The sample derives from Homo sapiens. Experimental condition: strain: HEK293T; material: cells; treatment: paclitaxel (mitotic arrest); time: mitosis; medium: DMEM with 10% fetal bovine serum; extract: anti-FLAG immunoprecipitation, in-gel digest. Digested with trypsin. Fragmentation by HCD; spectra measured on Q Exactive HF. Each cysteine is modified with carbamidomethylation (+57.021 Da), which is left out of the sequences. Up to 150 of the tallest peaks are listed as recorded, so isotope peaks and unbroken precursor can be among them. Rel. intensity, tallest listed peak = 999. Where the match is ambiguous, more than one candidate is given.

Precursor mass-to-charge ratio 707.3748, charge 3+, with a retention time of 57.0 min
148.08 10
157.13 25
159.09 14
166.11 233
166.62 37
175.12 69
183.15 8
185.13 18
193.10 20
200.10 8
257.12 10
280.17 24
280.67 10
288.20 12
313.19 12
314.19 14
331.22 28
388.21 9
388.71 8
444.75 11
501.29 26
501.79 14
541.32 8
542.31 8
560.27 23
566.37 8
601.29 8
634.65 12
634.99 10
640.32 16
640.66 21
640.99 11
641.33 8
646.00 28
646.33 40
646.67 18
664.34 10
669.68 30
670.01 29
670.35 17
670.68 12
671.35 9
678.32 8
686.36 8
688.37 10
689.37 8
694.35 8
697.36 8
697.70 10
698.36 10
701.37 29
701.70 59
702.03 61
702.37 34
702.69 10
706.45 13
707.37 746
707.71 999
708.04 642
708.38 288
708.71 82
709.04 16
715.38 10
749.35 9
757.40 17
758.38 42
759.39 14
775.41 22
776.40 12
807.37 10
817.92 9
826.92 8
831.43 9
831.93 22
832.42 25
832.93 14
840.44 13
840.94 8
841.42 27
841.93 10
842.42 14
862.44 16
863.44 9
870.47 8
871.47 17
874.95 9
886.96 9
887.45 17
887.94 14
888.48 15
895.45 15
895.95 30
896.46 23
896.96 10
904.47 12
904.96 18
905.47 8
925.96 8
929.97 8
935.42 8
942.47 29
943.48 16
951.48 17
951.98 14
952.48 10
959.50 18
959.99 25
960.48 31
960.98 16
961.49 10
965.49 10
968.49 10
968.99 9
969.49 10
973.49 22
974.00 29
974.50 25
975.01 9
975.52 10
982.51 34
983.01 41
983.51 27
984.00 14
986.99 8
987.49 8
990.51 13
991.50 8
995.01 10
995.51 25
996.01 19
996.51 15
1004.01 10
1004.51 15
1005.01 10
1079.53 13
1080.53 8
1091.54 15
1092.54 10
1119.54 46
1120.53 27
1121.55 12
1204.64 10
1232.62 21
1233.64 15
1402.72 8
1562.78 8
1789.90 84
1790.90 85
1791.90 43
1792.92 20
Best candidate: not identified
Precursor neutral mass: 2119.103 Da